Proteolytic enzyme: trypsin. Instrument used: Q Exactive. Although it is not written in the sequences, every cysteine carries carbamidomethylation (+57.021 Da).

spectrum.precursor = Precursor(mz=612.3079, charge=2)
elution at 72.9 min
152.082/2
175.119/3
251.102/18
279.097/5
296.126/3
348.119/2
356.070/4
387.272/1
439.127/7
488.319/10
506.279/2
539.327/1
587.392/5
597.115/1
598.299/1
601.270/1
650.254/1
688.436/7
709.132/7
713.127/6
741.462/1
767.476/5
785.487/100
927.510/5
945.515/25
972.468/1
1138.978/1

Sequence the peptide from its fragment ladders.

The precursor at m/z 612.3079 with charge 2+ has a neutral mass of 1222.601 Da.

y ions read from the C-terminal end; the starting point is water plus a proton (19.018):
y1 175.119: +156.101 = R
y3 387.272: +212.153 = maybe L/I + V; order not shown
y4 488.319: +101.047 = T
y5 587.392: +99.073 = V
y6 688.436: +101.044 = T
y7 785.487: +97.051 = P
y8 945.515: +160.028 = C(+57.02)
From: last y ion; to: whole peptide (MH+); difference: 278.09 = maybe D + Y, or F + M, or M + M(+15.99); order not shown

From the N-terminus, the b series, with one proton (1.007) as its origin:
b2 279.097: +278.090 = maybe D + Y, or F + M, or M + M(+15.99); order not shown
b3 439.127: +160.030 = C(+57.02)

Combined: (278.090 Da)CPTVT(212.153 Da)R. These steps give only the mass of each gap.

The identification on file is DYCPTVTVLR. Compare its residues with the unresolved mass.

278.090: DY, 278.090 by calculation
212.153: VL, 212.152 by calculation
The peptide's calculated mass is 1222.602 Da.

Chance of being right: 0.99
Peak labels:
- y7, 785.487
- y8, 945.515
- a2, 251.102
- y4, 488.319
- b3, 439.127
- y6, 688.436
- y7-H2O, 767.476
- b2, 279.097
- y8-H2O, 927.510
- y5, 587.392
- y1, 175.119
- y3, 387.272